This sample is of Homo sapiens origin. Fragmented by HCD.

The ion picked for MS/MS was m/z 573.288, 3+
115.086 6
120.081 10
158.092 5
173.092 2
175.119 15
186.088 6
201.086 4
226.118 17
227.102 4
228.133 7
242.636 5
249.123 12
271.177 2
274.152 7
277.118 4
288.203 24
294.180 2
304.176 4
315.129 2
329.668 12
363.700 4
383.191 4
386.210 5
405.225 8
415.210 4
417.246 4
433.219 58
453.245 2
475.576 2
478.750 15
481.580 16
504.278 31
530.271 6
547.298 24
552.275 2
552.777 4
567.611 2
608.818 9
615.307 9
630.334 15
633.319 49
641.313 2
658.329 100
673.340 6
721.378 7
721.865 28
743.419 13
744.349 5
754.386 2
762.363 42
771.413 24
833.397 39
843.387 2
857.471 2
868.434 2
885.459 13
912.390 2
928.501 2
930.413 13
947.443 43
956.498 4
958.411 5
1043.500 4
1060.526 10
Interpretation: RFEPQINAEESEIR
Conf.: 99%
Alternatives: none found
Chemical formula: C73H116N22O26
Calculated mass: 1716.8431 Da
Matched intensity: 82%
Ion assignments:
  120.081 immonium F
  158.092 y1-NH3
  173.092 internal-AE-CO
  175.119 y1
  186.088 internal-NA
  201.086 internal-AE
  226.118 internal-PQ
  227.102 internal-EP
  228.133 internal-IN
  249.123 internal-FE-CO
  271.177 y2-NH3
  277.118 internal-FE
  288.203 y2
  304.176 b2
  315.129 internal-NAE
  329.668 b5^2
  386.210 b6^2
  405.225 a3
  415.210 b3-H2O
  417.246 y3
  433.219 b3
  453.245 internal-PQIN
  478.750 b8^2
  504.278 y4
  530.271 b4
  567.611 precursor-NH3^3
  615.307 y5-H2O
  630.334 a5
  633.319 y5
  658.329 b5
  743.419 a6
  744.349 y6-H2O
  754.386 b6-NH3
  762.363 y6
  771.413 b6
  833.397 y7
  868.434 b7-NH3
  885.459 b7
  928.501 a8
  930.413 y8-NH3
  947.443 y8
  956.498 b8
  1043.500 y9-NH3
  1060.526 y9